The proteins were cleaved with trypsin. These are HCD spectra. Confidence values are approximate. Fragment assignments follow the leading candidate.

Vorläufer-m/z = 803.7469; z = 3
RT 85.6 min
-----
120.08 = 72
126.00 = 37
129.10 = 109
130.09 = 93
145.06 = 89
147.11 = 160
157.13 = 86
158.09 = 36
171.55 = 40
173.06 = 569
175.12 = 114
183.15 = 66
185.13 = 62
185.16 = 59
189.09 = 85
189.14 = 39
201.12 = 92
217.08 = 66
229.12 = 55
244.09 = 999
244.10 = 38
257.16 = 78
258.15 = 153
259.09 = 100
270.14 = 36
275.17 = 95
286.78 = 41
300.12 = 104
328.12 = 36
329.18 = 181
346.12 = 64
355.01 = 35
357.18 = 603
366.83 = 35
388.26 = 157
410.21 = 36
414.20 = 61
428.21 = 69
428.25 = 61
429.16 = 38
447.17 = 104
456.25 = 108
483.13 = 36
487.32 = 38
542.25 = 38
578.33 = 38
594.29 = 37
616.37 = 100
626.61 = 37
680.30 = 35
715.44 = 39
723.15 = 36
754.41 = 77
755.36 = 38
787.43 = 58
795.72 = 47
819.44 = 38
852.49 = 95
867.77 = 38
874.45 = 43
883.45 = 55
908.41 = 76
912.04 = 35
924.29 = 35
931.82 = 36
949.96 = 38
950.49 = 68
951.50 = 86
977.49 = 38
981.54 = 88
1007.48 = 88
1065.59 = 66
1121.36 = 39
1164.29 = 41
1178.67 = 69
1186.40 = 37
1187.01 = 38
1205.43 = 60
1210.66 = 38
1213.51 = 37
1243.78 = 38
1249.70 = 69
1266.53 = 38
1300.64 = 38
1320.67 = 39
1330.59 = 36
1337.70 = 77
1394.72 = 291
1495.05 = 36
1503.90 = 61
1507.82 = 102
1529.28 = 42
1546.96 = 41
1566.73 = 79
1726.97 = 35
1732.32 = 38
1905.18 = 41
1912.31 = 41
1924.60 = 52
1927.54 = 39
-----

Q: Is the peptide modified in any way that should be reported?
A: Yes, the peptide bears carbamylation on the N-terminus.

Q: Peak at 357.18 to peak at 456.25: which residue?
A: With a residue mass of 99.07, valine (V) matches the gap of 99.07.

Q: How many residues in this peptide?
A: The peptide has 21 residues.

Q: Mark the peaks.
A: 147.11 is y1 | 275.17 is y2 | 388.26 is y3 | 487.32 is y4 | 616.37 is y5 | 715.44 is y6 | 852.49 is y7 | 981.54 is y8 | 1337.70 is y11 | 1394.72 is y12 | 1507.82 is y13 | 754.41 is y13++ | 883.45 is y15++ | 977.49 is y17++ | 173.06 is b1 | 244.09 is b2 | 357.18 is b3 | 456.25 is b4 | 129.10 is y1-H2O | 130.09 is y1-NH3 | 257.16 is y2-H2O | 258.15 is y2-NH3 | 1320.67 is y11-NH3 | 874.45 is y15-H2O++ | 755.36 is b7-H2O | 145.06 is a1 | 329.18 is a3 | 428.25 is a4 | 157.13 is int AI-CO | 185.13 is int AI | 189.09 is int TS | 201.12 is int VT | 217.08 is int SE | 229.12 is int DL | 259.09 is int EE | 328.12 is int SEE-H2O | 346.12 is int SEE | 414.20 is int LGQD | 428.21 is int ELGQ | 447.17 is int TSEE

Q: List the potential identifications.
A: [Carbamyl]-EAIVTSEELGQDLEHVEVLQK
P(correct): 99%
Other possibilities: none

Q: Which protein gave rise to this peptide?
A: Spectrin alpha chain, non-erythrocytic 1 (SPTAN1, Q13813), residues 169 to 189.

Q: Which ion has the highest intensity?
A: The annotation at m/z 244.09 is b2, which stands for the first 2 residues (EA), charge 1+.

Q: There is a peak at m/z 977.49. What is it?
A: m/z 977.49, ion y17++, the last 17 residues (TSEELGQDLEHVEVLQK), charge 2+.